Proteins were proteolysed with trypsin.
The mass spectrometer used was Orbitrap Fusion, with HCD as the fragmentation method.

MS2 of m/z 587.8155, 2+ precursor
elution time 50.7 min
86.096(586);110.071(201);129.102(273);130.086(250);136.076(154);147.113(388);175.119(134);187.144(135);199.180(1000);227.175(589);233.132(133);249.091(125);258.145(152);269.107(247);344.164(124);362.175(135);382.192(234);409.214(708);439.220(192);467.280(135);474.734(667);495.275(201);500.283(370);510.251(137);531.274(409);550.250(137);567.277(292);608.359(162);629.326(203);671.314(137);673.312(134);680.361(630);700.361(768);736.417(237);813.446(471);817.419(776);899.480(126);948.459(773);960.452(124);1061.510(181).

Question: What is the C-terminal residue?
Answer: Lysine, written K.

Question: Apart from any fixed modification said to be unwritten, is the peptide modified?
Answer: No modifications to list.

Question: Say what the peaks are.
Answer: 147.113 y(1) | 439.220 y(3) | 567.277 y(4) | 680.361 y(5) | 817.419 y(6) | 409.214 y(6)++ | 948.459 y(7) | 474.734 y(7)++ | 531.274 y(8)++ | 227.175 b(2) | 495.275 b(4) | 608.359 b(5) | 736.417 b(6) | 899.480 b(7) | 129.102 y(1)-H2O | 130.086 y(1)-NH3 | 258.145 y(2)-H2O | 550.250 y(4)-NH3 | 199.180 a(2) | 467.280 a(4) | 269.107 MH internal | 382.192 LMH internal | 510.251 MHLQ internal | 86.096 Imm-L/I | 110.071 Imm-H | 136.076 Imm-Y

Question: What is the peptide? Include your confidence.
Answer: LLMHLQYEK
Assignment confidence: confident, 99%

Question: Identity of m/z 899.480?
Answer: m/z 899.480, ion b(7), the first 7 residues (LLMHLQY), charge 1+.

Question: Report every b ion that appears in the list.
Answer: b2, b4, b5, b6 and b7.

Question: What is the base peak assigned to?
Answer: The ion a(2) accounts for m/z 199.180: the first 2 residues (LL), charge 1+, minus CO.

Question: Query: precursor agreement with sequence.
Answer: We calculate m/z 587.8181, so the error is -4.4 ppm.